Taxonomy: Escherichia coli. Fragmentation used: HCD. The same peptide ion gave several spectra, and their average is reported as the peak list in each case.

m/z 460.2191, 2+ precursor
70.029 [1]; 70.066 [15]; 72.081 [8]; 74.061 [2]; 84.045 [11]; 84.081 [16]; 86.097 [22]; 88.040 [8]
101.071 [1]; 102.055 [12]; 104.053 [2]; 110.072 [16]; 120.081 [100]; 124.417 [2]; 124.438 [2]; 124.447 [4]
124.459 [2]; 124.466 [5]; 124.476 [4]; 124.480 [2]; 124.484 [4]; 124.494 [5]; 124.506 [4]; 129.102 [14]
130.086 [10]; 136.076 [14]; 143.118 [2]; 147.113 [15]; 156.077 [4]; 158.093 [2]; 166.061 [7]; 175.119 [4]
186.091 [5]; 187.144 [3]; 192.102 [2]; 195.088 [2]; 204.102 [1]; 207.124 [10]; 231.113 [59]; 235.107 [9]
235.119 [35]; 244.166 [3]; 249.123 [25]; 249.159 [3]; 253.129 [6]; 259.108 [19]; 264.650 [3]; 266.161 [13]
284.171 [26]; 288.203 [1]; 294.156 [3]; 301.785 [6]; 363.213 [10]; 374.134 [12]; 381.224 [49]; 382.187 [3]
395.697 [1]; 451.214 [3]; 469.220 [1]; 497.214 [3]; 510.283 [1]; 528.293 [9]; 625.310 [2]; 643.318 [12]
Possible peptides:
1. EFDFPHK (99%)
PTMs: none
Explained intensity: 68%
Stretches of unproven order: none
Matched peaks: y1 = 147.113; y2 = 284.171; y3 = 381.224; y4 = 528.293; y4++ = 264.650; y5 = 643.318; y6++ = 395.697; y1-H2O = 129.102; y1-NH3 = 130.086; y2-H2O = 266.161; y3-H2O = 363.213; y4-H2O = 510.283; y5-H2O = 625.310; b2-H2O = 259.108; b3-H2O = 374.134; a1 = 102.055; a2 = 249.123; precursor-H2O++ = 451.214; internal PH-CO = 207.124; internal PH = 235.119; internal FPH = 382.187; internal DFPH = 497.214; P immonium = 70.066; E-H2O immonium = 84.045; K-NH3 immonium = 84.081; D immonium = 88.040; H immonium = 110.072; F immonium = 120.081